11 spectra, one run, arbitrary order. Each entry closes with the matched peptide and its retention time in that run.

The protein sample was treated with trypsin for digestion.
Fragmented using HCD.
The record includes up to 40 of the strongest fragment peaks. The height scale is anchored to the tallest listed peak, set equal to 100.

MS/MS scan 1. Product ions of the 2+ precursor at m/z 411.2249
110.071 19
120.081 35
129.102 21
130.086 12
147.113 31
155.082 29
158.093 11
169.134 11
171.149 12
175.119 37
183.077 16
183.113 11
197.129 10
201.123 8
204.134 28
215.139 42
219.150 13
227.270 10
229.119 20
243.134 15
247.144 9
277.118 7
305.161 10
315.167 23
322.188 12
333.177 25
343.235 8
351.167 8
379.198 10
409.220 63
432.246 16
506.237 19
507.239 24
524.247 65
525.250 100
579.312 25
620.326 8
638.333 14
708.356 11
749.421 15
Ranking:
- LEFVEGK, 0.99
Annotation: imm(F) = 120.08, y1-H2O = 129.10, y1-NH3 = 130.09, y1 = 147.11, y2 = 204.13, a2 = 215.14, b2 = 243.13, y3-H2O = 315.17, y3 = 333.18, y4 = 432.25, y5 = 579.31, y6 = 708.36
Elution time: 19.3 minutes

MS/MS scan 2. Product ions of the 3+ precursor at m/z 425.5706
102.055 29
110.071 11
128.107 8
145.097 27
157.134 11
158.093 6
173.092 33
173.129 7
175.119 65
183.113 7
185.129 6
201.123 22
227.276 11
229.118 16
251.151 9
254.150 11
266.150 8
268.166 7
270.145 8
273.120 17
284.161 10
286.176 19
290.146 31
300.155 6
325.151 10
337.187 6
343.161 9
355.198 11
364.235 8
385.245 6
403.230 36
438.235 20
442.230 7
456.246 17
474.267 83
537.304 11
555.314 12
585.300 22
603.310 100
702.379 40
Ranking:
- TALSTVVEAIDR, 0.99
Annotation: imm(E) = 102.06, a2 = 145.10, internal AL-CO = 157.13, y1-NH3 = 158.09, b2 = 173.09, internal LS-CO = 173.13, y1 = 175.12, internal LS-H2O = 183.11, internal AL = 185.13, internal LS = 201.12, internal VE = 229.12, b3-H2O = 268.17, y2-NH3 = 273.12, b3 = 286.18, y2 = 290.15, internal VEA = 300.16, b4-H2O = 355.20, y3 = 403.23, b5-H2O = 456.25, y4 = 474.27, b6-H2O = 555.31, y5-H2O = 585.30, y5 = 603.31, y6 = 702.38
Elution time: 51.0 minutes

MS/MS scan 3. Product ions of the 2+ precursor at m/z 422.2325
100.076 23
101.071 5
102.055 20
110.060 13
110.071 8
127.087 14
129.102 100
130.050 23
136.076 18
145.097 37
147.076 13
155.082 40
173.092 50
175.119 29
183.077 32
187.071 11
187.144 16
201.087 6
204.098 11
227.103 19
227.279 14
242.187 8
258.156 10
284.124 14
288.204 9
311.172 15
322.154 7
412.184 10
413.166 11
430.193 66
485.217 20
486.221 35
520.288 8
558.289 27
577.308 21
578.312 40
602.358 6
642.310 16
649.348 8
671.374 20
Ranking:
- ATLKPEGQ, 0.99
Annotation: imm(Q) = 101.07, imm(E) = 102.06, y1-NH3 = 130.05, a2 = 145.10, y1 = 147.08, b2-H2O = 155.08, b2 = 173.09, y2-NH3 = 187.07, y2 = 204.10, internal PEG = 284.12, y4-H2O = 412.18, y4-NH3 = 413.17, y4 = 430.19, y5 = 558.29, y6 = 671.37
Elution time: 5.2 minutes

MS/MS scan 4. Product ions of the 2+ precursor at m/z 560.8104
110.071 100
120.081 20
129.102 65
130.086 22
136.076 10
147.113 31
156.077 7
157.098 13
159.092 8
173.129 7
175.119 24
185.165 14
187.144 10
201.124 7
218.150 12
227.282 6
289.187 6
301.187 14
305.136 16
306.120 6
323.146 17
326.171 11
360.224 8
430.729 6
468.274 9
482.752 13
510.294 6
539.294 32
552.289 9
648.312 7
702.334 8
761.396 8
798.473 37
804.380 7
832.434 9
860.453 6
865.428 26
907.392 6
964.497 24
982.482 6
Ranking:
- ANHPDLIAAAK, 0.99
Annotation: imm(H) = 110.07, y1-H2O = 129.10, y1-NH3 = 130.09, y1 = 147.11, y2-NH3 = 201.12, y2 = 218.15, y3 = 289.19, b3-H2O = 305.14, b3-NH3 = 306.12, b3 = 323.15, internal PDL = 326.17, y4 = 360.22, y9++ = 468.27, internal PDLIA = 510.29, b6 = 648.31, b7 = 761.40, y8 = 798.47, b8 = 832.43
Elution time: 21.2 minutes

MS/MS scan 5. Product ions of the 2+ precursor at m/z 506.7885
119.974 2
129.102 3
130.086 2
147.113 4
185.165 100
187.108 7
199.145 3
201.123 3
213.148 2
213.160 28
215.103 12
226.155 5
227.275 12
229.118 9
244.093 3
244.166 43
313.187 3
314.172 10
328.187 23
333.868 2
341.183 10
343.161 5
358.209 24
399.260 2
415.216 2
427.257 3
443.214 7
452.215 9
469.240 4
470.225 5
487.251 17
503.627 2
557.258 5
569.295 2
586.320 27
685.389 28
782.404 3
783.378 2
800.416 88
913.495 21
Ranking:
- VLDVVENPK, 0.99
Annotation: y1-H2O = 129.10, y1-NH3 = 130.09, y1 = 147.11, a2 = 185.17, internal DV-CO = 187.11, internal VV = 199.15, internal LD-CO = 201.12, b2 = 213.16, internal DV = 215.10, y2-H2O = 226.16, internal LD = 229.12, internal EN = 244.09, y2 = 244.17, internal DVV = 314.17, b3 = 328.19, y3-NH3 = 341.18, internal VEN = 343.16, y3 = 358.21, a4 = 399.26, b4 = 427.26, internal DVVE = 443.21, y4-H2O = 469.24, y4-NH3 = 470.23, y4 = 487.25, y5-NH3 = 569.30, y5 = 586.32, y6 = 685.39, y7-H2O = 782.40, y7 = 800.42, y8 = 913.50
Elution time: 20.1 minutes

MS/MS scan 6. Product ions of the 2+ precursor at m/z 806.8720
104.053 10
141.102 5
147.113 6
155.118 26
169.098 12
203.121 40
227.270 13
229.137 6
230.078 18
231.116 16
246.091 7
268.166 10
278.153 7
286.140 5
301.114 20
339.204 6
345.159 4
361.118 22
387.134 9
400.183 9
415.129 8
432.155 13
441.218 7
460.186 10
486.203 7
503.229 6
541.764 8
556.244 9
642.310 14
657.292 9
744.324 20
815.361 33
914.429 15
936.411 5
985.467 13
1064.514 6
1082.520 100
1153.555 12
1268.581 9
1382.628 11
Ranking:
- VMNDAPAVASTDYMK, 0.99
Annotation: imm(M) = 104.05, internal AP-CO = 141.10, y1 = 147.11, internal AP = 169.10, a2 = 203.12, internal ND = 230.08, b2 = 231.12, internal MN = 246.09, internal PAV = 268.17, y2 = 278.15, internal NDA = 301.11, internal APAV = 339.20, b3 = 345.16, internal MND = 361.12, internal MNDA = 432.16, y3 = 441.22, b4 = 460.19, y10++ = 541.76, y4 = 556.24, y5 = 657.29, y6 = 744.32, y7 = 815.36, y8 = 914.43, y9 = 985.47, y10-H2O = 1064.51, y10 = 1082.52, y11 = 1153.56, y12 = 1268.58, y13 = 1382.63
Elution time: 32.0 minutes

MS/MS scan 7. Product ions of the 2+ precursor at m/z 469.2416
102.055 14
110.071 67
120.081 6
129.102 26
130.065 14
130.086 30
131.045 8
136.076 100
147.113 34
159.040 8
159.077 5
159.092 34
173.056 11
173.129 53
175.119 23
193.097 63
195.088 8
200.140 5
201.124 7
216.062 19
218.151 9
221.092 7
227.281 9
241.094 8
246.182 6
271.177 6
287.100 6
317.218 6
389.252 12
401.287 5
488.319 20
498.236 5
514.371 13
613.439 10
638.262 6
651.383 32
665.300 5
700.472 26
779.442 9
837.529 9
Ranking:
- [+43.0058]-DGAYVTLR, 0.90
Annotation: a1 = 131.05, imm(Y) = 136.08, b1 = 159.04, y1 = 175.12, b2 = 216.06, y2-NH3 = 271.18, b3 = 287.10, y3 = 389.25, y4 = 488.32, y5 = 651.38, y7 = 779.44
Elution time: 33.1 minutes

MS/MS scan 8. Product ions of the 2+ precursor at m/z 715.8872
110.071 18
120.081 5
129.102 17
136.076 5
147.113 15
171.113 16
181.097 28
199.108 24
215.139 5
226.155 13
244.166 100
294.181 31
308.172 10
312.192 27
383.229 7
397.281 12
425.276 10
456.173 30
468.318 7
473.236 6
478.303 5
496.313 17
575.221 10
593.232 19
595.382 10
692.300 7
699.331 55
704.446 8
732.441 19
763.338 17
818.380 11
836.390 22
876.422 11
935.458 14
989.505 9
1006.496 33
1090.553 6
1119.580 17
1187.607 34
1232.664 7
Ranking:
- PTLIAVHPENDPK, 0.99
Annotation: imm(H) = 110.07, y1-H2O = 129.10, y1 = 147.11, a2 = 171.11, b2-H2O = 181.10, b2 = 199.11, internal TL = 215.14, y2-H2O = 226.16, y2 = 244.17, b3-H2O = 294.18, internal AVH = 308.17, b3 = 312.19, a4 = 397.28, b4 = 425.28, internal PEND = 456.17, a5 = 468.32, y4 = 473.24, b5-H2O = 478.30, b5 = 496.31, b6 = 595.38, y6 = 699.33, a7 = 704.45, b7 = 732.44, y7-H2O = 818.38, y7 = 836.39, y8 = 935.46, y9 = 1006.50, y10 = 1119.58, b11 = 1187.61, y11 = 1232.66
Elution time: 45.7 minutes

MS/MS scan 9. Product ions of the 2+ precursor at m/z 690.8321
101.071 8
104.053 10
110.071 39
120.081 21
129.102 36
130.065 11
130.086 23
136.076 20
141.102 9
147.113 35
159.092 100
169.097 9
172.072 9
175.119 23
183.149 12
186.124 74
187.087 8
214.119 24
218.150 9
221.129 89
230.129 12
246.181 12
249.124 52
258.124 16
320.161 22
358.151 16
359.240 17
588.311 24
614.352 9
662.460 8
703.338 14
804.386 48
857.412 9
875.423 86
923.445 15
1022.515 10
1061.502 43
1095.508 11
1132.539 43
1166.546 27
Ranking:
- TFAWATDNDALR, 0.99
Annotation: imm(F) = 120.08, imm(W) = 159.09, y1 = 175.12, a2 = 221.13, internal AW-CO = 230.13, b2 = 249.12, internal AW = 258.12, b3 = 320.16, y3 = 359.24, y5 = 588.31, y6 = 703.34, y7 = 804.39, y8-H2O = 857.41, y8 = 875.42, y9 = 1061.50, y10 = 1132.54
Elution time: 41.8 minutes

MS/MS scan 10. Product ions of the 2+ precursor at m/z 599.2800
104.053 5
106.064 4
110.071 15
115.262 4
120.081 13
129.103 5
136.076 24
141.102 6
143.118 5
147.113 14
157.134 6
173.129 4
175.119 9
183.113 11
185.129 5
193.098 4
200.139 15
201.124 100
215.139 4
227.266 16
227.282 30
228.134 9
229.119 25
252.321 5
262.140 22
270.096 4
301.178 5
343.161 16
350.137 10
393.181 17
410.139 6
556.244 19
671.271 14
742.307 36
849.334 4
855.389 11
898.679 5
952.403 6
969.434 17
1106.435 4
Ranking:
- DLNIADYMDK, 0.99
Annotation: imm(M) = 104.05, y1-H2O = 129.10, imm(Y) = 136.08, y1 = 147.11, internal IA-CO = 157.13, internal IA = 185.13, internal LN-CO = 200.14, a2 = 201.12, internal LN = 228.13, b2 = 229.12, y2 = 262.14, b3 = 343.16, internal ADY = 350.14, y3 = 393.18, internal DYM = 410.14, y4 = 556.24, y5 = 671.27, y6 = 742.31, y7 = 855.39, y8-NH3 = 952.40, y8 = 969.43
Elution time: 49.3 minutes

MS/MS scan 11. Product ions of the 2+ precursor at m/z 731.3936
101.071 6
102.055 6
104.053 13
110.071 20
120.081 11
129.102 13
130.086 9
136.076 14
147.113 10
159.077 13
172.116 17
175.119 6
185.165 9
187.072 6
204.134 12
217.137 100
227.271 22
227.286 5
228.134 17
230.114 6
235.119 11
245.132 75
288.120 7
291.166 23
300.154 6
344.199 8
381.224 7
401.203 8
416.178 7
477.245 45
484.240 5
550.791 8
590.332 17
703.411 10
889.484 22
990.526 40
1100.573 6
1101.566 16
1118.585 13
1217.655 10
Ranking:
- MLVQTGEIIWSGK, 0.99
Annotation: imm(Q) = 101.07, imm(E) = 102.06, imm(M) = 104.05, y1-H2O = 129.10, y1-NH3 = 130.09, y1 = 147.11, internal TG = 159.08, internal GE = 187.07, y2 = 204.13, a2 = 217.14, internal VQ = 228.13, internal QT = 230.11, b2 = 245.13, internal TGE = 288.12, y3 = 291.17, internal GEI = 300.15, b3 = 344.20, internal TGEI = 401.20, internal QTGE = 416.18, y4 = 477.25, y10-H2O++ = 550.79, y5 = 590.33, y6 = 703.41, y8 = 889.48, y9 = 990.53, y10-H2O = 1100.57, y10-NH3 = 1101.57, y10 = 1118.59, y11 = 1217.66
Elution time: 50.3 minutes